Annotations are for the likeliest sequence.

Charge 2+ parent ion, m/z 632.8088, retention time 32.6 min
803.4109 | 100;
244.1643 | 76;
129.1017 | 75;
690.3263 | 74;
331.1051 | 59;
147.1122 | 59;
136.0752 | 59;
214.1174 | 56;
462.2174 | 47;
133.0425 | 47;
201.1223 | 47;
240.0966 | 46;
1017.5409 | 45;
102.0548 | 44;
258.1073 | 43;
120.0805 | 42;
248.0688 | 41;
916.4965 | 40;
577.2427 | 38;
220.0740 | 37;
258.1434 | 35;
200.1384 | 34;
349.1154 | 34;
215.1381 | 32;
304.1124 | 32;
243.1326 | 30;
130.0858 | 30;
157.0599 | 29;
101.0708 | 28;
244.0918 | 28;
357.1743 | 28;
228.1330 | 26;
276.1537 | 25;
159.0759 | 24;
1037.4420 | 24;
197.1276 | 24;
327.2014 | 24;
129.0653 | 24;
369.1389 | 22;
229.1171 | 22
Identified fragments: y1 147.1122 | y2 276.1537 | y4 462.2174 | y5 577.2427 | y6 690.3263 | y8 916.4965 | y9 1017.5409 | b2 248.0688 | b3 349.1154 | y1-H2O 129.1017 | y1-NH3 130.0858 | y2-H2O 258.1434 | b3-H2O 331.1051 | a1 133.0425 | a2 220.0740 | TI-H2O internal 197.1276 | LD-CO internal 201.1223 | TI internal 215.1381 | LD internal 229.1171 | E immonium 102.0548
Putative peptide: C[Carbamidomethyl]STILLDGEEK
Match confidence: confident, 99%
Modified residues: carbamidomethylation on C1
Monoisotopic mass: 1263.6017 Da
Mass error: +1.1 ppm
Backbone bonds with an ion: 7 of 10
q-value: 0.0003
From protein: Sodium/potassium-transporting ATPase subunit alpha (LOC116297980, A0A6P8IAD9)
Position in protein: 572-582
Measured neutral mass: 1263.603 Da

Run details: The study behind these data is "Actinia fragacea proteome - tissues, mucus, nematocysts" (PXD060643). Source species: Actinia fragacea. Conditions of this sample: extract: SDT buffer protein extract, trypsin digest. Proteins were cut into peptides with trypsin. Instrument | Q Exactive HF.